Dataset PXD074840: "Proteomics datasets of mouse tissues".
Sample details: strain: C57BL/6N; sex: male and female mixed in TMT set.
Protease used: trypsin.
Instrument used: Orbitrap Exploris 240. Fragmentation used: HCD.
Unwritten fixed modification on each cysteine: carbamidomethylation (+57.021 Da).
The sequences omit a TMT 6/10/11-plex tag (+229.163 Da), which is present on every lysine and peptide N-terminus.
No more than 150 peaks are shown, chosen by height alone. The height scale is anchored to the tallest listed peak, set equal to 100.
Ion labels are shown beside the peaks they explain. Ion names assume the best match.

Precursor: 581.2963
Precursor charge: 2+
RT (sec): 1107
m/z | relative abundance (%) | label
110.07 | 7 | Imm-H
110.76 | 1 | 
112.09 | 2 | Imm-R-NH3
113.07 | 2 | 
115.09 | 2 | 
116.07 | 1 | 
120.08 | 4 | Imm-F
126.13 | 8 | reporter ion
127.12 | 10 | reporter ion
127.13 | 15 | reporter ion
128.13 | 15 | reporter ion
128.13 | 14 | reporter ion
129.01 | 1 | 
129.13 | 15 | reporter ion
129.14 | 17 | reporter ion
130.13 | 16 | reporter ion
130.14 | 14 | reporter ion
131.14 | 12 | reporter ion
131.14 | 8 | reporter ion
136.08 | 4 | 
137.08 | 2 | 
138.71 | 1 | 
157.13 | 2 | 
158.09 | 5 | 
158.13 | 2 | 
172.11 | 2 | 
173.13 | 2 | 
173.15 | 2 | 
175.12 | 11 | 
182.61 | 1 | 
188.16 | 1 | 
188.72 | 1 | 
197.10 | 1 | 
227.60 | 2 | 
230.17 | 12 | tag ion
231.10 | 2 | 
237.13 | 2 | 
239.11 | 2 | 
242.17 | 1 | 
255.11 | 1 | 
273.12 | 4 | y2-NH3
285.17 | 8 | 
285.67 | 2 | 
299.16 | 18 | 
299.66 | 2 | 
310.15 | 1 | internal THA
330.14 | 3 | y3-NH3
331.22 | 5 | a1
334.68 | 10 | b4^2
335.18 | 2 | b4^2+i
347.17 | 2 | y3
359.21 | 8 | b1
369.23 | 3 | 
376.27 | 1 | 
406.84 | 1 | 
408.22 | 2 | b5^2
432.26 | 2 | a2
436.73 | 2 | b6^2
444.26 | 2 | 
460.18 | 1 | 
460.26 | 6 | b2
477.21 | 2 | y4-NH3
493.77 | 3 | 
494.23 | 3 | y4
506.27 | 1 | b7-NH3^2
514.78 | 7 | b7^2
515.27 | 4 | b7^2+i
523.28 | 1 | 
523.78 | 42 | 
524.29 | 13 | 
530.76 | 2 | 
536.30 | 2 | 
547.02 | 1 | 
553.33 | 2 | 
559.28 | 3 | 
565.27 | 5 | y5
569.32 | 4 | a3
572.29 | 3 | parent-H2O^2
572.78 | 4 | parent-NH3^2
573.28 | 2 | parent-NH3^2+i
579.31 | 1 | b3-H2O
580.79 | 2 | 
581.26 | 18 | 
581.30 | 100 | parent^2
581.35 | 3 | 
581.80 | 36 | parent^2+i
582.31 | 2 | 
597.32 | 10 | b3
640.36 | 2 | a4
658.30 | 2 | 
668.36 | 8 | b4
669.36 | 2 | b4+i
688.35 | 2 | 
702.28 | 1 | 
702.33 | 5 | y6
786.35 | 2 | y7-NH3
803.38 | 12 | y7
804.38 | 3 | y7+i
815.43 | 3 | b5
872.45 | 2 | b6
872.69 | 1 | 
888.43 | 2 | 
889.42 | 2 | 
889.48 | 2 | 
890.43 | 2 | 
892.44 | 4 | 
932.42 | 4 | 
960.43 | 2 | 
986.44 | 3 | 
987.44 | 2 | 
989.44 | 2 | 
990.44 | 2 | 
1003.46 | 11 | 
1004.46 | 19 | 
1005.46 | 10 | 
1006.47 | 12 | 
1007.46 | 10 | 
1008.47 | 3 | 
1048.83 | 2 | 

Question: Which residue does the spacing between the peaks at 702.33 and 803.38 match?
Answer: The match is threonine (T): gap 101.05, residue mass 101.05.

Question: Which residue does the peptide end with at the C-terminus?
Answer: Aspartate (D)

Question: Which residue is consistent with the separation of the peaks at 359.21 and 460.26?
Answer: The residue matching the gap of 101.05 is threonine (T), residue mass 101.05.

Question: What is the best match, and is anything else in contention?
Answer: ETHAFGRD
Posterior probability: 0.99
Could also be: nothing close

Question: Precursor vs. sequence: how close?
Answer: The m/z calculates to 581.2961, so the error is +0.3 ppm.

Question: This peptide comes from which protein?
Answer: Ester hydrolase C11orf54 homolog (Q91V76), residues 308 to 315; number of other genes with the same peptide: 1.